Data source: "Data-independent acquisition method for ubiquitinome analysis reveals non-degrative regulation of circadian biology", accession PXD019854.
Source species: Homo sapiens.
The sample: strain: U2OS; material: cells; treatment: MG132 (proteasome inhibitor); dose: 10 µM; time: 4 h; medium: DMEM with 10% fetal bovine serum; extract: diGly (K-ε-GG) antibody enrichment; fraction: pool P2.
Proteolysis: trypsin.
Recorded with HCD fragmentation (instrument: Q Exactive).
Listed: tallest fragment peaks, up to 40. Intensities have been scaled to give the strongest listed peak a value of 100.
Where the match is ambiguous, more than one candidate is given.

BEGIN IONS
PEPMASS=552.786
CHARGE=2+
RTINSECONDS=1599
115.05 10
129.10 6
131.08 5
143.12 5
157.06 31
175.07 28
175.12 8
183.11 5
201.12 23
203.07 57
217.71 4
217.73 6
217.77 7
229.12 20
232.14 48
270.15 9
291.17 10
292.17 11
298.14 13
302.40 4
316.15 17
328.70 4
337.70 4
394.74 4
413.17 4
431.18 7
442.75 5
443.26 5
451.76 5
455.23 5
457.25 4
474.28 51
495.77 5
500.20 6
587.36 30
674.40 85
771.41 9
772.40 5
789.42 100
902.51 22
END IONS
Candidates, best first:
1) SDLDSLK(gg)GR, confident, 99%
Chemical formula: C44H77N15O18
Matched intensity: 82%
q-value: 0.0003
Residues whose order the peaks leave open: S1-D2
Labelled peaks: {"175.12": "y1", "232.14": "y2", "474.28": "y3", "587.36": "y4", "674.40": "y5", "337.70": "y5^2", "789.42": "y6", "902.51": "y7", "451.76": "y7^2", "203.07": "b2", "316.15": "b3", "431.18": "b4", "457.25": "y3-NH3", "328.70": "y5-H2O^2", "771.41": "y6-H2O", "772.40": "y6-NH3", "442.75": "y7-H2O^2", "298.14": "b3-H2O", "413.17": "b4-H2O", "500.20": "b5-H2O", "175.07": "a2", "183.11": "internal SL-H2O", "201.12": "internal SL", "229.12": "internal DL", "443.26": "internal SLK(gg)"}